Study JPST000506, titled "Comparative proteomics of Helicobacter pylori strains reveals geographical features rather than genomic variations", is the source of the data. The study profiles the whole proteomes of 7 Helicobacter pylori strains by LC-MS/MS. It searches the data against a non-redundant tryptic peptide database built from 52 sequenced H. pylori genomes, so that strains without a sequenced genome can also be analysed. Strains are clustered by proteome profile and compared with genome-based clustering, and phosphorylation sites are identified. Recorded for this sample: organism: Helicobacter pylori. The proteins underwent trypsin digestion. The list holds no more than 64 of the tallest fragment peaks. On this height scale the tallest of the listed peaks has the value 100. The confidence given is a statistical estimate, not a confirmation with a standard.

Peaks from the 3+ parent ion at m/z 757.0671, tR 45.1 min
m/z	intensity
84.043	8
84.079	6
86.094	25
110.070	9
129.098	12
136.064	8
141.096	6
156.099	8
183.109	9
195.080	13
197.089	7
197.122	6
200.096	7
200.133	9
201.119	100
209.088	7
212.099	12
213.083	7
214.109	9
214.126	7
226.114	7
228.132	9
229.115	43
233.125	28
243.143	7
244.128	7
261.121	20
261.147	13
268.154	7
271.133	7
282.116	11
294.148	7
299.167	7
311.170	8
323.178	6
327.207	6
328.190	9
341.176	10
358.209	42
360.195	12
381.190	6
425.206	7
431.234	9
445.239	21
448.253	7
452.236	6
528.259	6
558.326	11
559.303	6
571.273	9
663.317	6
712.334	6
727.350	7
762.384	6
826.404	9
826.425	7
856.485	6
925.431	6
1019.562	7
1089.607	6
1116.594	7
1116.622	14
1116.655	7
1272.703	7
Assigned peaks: a2 at 201.119, b2 at 229.115, y3 at 358.209, int(PY-28) at 233.125, L/I immonium at 86.094, y4 at 445.239, int(PY) at 261.121, y2 at 261.147, int(PN) at 212.099, int(VPY) at 360.195, int(SHG) at 282.116, y5 at 558.326, y3-17 at 341.176, int(NI) at 228.132, H immonium at 110.070, b3 at 328.190, int(PYVA) at 431.234, Q-17 immonium at 84.043, y2-17 at 244.128, y2-18 at 243.143, y4-18(2+) at 214.126, int(VAQ) at 299.167, y12 at 1272.703, y9 at 1019.562, y10 at 1116.594, b4-17 at 425.206, int(SHGV) at 381.190, y8 at 856.485, K-17 immonium at 84.079, int(IVN) at 327.207
Call: DIVNIM[Oxidation]ASHGVPYVAQLSPNK (0.99)
Formula: C100H161N27O31S; Monoisotopic mass: 2268.1573 Da; Bond coverage: 10 of 20; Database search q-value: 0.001; Measured neutral mass: 2268.179 Da; Stretches of unproven order: D1-I2, N4-H9, G10-V11, V14-Q16, N20-K21